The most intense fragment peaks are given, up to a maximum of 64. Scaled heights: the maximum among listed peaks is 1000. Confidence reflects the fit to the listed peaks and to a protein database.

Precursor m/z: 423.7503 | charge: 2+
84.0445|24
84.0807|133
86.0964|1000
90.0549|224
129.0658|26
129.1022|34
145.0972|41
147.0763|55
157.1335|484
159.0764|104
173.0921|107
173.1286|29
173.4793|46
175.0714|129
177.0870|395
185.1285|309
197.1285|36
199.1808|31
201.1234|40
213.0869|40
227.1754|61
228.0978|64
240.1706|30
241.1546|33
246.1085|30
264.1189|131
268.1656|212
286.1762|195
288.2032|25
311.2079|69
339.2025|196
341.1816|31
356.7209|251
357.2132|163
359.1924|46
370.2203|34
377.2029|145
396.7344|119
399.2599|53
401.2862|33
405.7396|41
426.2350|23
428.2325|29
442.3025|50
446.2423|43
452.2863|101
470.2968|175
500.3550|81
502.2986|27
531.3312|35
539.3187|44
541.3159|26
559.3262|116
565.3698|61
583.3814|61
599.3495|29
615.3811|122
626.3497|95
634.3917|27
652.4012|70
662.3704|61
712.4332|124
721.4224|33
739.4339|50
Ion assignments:
y1 +A 90.0549
y2 +S 177.0870
y3 +S 264.1189
y4 +L 377.2029
y7 +TAI 662.3704
b2 +AL 185.1285
b3 +T 286.1762
b4 +A 357.2132
b5 +I 470.2968
b6 +L 583.3814
y2-H2O 159.0764
y3-H2O 246.1085
y4-H2O 359.1924
b3-H2O 268.1656
b4-H2O 339.2025
b5-H2O 452.2863
b6-H2O 565.3698
b7-H2O 652.4012
b8-H2O 739.4339
a2 157.1335
a5 442.3025
int(TA-CO) 145.0972
int(SS-CO) 147.0763
int(TA) 173.0921
int(LS-CO) 173.1286
int(SS) 175.0714
int(IL-CO) 199.1808
int(LS) 201.1234
int(IL) 227.1754
int(LTAI) 399.2599
Imm-L/I 86.0964
Sequences that fit: {"ALTAILSSA": 0.99}
PTMs: none; Precursor mass error: +0.3 ppm; Bond coverage: 7 of 8; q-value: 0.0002; Taxon: Homo sapiens; Precursor neutral mass: 845.486 Da; Residues the ladder does not order: A1-L2

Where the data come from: Sample origin: Homo sapiens. Digestion enzyme: none used. Instrument used: Orbitrap Fusion. Fragmentation used: HCD.